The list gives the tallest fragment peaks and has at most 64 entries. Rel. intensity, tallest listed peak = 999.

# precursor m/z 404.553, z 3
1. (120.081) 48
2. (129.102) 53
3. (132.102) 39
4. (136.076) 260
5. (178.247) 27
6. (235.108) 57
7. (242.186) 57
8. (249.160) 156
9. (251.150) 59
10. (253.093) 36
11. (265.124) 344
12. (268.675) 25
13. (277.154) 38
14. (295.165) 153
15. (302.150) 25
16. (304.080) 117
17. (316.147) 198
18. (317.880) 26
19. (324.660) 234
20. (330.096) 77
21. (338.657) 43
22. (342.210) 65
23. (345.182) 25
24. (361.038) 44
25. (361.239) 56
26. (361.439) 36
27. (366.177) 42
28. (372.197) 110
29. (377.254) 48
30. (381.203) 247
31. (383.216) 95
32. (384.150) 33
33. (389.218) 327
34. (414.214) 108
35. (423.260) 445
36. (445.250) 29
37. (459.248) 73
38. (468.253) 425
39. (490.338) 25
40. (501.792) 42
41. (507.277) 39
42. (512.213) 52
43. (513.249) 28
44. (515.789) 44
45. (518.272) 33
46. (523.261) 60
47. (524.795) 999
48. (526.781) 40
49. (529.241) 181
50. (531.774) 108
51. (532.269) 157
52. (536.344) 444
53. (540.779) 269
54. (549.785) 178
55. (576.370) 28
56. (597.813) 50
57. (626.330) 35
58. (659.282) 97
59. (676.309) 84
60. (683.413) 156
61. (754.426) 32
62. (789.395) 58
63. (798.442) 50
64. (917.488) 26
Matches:
  YLHDFLKYL (0.99)
Modifications: none
Chemical formula: C61H86N12O14
Calculated mass: 1210.6386 Da
Intensity explained: 66%
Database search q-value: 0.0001
Measured neutral mass: 1210.637 Da
Order taken from the database: none
Peak annotations: 132.102 (y1+), 295.165 (y2+), 423.260 (y3+), 536.344 (y4+), 268.675 (y4++), 683.413 (y5+), 342.210 (y5++), 798.442 (y6+), 468.253 (y7++), 524.795 (y8++), 277.154 (b2+), 414.214 (b3+), 529.241 (b4+), 265.124 (b4++), 676.309 (b5+), 338.657 (b5++), 789.395 (b6+), 917.488 (b7+), 459.248 (b7++), 540.779 (b8++), 515.789 (y8-H2O++), 531.774 (b8-H2O++), 532.269 (b8-NH3++), 249.160 (a2+), 242.186 (internal LK), 251.150 (internal LH), 253.093 (internal HD), 366.177 (internal LHD), 513.249 (internal LHDF), 120.081 (imm F), 136.076 (imm Y)

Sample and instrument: Sample from Homo sapiens. The sample: material: CD34-enriched hematopoietic progenitor cells from mobilized blood; clinical group: benign (no hematological malignancy); extract: HLA class I peptides (W6/32 immunoaffinity); method: nano-LC-MS/MS, Orbitrap Fusion Lumos, CID, positive. The peptides were not produced by a protease digestion step. How were the ions fragmented? By CID.